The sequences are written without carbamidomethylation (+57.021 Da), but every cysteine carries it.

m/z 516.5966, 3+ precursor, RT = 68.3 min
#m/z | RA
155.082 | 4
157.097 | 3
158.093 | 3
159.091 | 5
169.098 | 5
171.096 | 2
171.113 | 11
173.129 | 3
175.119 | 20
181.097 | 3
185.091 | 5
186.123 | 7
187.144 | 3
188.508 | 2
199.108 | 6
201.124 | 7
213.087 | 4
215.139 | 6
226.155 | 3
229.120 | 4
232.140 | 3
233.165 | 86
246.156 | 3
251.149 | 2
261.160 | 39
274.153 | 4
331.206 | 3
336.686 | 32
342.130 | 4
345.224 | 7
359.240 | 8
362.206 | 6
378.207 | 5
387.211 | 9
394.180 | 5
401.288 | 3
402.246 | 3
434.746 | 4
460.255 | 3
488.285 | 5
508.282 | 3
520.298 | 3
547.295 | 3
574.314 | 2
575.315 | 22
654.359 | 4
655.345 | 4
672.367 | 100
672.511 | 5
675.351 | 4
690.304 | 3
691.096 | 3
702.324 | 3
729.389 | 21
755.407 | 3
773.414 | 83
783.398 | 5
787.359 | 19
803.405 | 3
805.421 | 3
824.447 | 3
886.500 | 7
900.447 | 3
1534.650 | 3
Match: TPGVGVHLPDDDIGR, very likely
Mods: none
Molecular formula: C66H106N20O23
Cleavages seen: 8 of 14
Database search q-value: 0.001
Protein match: Type IV fimbrial biogenesis protein PilZ (pilZ, Q1LMC1)
Residues whose order the peaks leave open: T1-P2, G3-H7
Ion assignments:
| m/z | ion |
|---|---|
| 158.093 | y1-NH3 |
| 171.113 | a2 |
| 175.119 | y1 |
| 181.097 | b2-H2O |
| 199.108 | b2 |
| 232.140 | y2 |
| 345.224 | y3 |
| 394.180 | y7 2+ |
| 460.255 | y4 |
| 675.351 | y13 2+ |
| 690.304 | y6 |
| 787.359 | y7 |
| 900.447 | y8 |
Apparently also in the isolation window: FITPSELAR, 2+, precursor 517.29. Ions: y2 246.156, b2 261.160, y3 359.240, b3 362.206, y4 488.285, y5 575.315, y6 672.367, y7 773.414, y8 886.500

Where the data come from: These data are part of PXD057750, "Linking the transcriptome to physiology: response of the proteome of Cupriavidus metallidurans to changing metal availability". The material is from Cupriavidus metallidurans CH34. Sample details: medium: Tris-buffered mineral salt medium with sodium gluconate. Digestion enzyme: trypsin. These are HCD spectra acquired on Orbitrap Exploris 480.